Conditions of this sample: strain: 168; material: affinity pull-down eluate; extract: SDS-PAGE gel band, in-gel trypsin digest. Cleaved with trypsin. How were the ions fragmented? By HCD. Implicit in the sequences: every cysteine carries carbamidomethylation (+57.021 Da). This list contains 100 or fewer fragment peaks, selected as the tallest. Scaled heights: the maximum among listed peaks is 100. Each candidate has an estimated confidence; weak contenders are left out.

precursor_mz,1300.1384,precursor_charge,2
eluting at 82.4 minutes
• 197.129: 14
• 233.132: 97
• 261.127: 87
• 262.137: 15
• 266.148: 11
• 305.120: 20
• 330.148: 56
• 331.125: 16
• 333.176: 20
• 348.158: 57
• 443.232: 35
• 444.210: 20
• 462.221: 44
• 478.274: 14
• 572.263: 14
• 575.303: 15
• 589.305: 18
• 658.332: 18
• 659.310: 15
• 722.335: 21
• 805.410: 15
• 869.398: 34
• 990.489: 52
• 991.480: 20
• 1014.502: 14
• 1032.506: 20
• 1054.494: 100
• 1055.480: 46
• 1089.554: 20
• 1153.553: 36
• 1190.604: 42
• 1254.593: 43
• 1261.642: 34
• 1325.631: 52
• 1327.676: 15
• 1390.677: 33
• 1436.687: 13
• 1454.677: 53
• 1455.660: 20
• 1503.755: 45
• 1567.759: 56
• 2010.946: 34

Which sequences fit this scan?
1. M(ox)ISLQSDQLLEATVGQFM(ox)IEADK (0.99)

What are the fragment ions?
- b2-64, 197.129
- a2, 233.132
- b2, 261.127
- y2, 262.137
- b3-18, 330.148
- int. QSD, 331.125
- y3, 333.176
- b3, 348.158
- b4-18, 443.232
- y4-18, 444.210
- y4, 462.221
- y5, 575.303
- b5, 589.305
- b6-18, 658.332
- b6-17, 659.310
- y6, 722.335
- y7-64, 805.410
- y7, 869.398
- y9-64, 990.489
- b9-18, 1014.502
- b9, 1032.506
- y9, 1054.494
- y10-64, 1089.554
- y10, 1153.553
- y11-64, 1190.604
- y11, 1254.593
- y12-64, 1261.642
- y12, 1325.631
- b12-18, 1327.676
- y13-64, 1390.677
- y13-18, 1436.687
- y13, 1454.677
- y14, 1567.759
- y18, 2010.946

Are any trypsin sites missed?
None present.